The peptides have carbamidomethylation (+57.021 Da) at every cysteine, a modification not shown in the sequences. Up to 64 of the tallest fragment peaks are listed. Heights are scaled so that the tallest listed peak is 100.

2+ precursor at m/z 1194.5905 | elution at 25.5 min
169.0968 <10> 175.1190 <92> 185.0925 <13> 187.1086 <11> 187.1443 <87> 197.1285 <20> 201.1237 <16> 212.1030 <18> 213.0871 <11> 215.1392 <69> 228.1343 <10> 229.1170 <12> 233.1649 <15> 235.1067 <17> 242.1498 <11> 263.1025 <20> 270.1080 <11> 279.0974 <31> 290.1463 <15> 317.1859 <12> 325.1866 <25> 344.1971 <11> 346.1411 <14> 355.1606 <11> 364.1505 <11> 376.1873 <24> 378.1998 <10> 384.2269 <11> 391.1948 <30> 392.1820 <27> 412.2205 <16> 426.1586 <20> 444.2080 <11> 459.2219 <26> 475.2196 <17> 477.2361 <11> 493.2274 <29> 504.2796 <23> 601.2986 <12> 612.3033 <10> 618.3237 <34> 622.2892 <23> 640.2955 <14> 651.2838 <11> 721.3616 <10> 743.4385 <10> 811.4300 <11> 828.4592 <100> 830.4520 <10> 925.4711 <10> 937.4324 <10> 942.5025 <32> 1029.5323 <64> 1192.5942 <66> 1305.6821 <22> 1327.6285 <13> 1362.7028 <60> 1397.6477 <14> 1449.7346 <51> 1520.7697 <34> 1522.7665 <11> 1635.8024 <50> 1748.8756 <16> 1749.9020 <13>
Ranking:
1) TLYDFIDASGLYSNPINLTDR - almost certain, 99%
Precursor error: +0.8 ppm | Share of listed intensity explained: 80% | Residues the ladder does not order: T1-L2, P15-I16
Ion assignments: y(1) = 175.1190 | a(2) = 187.1443 | b(2)-18 = 197.1285 | int(ID-28) = 201.1237 | int(NP) = 212.1030 | b(2) = 215.1392 | int(IN) = 228.1343 | int(ID) = 229.1170 | int(DF-28) = 235.1067 | int(DF) = 263.1025 | int(YD) = 279.0974 | y(2) = 290.1463 | int(NPI) = 325.1866 | int(DFI) = 376.1873 | b(3) = 378.1998 | y(3) = 391.1948 | int(LYD) = 392.1820 | int(SNPI) = 412.2205 | int(NLTD) = 444.2080 | b(4)-18 = 475.2196 | b(4) = 493.2274 | y(4) = 504.2796 | y(5)-17 = 601.2986 | a(5) = 612.3033 | y(5) = 618.3237 | b(5)-18 = 622.2892 | b(5) = 640.2955 | y(7)-17 = 811.4300 | y(7) = 828.4592 | y(8)-17 = 925.4711 | y(8) = 942.5025 | y(9) = 1029.5323 | y(10) = 1192.5942 | y(11) = 1305.6821 | y(12) = 1362.7028 | y(13) = 1449.7346 | y(14) = 1520.7697 | y(15) = 1635.8024 | y(16) = 1748.8756

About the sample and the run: Protein digestion was performed with trypsin. Spectra were acquired by HCD fragmentation; the instrument was Q Exactive.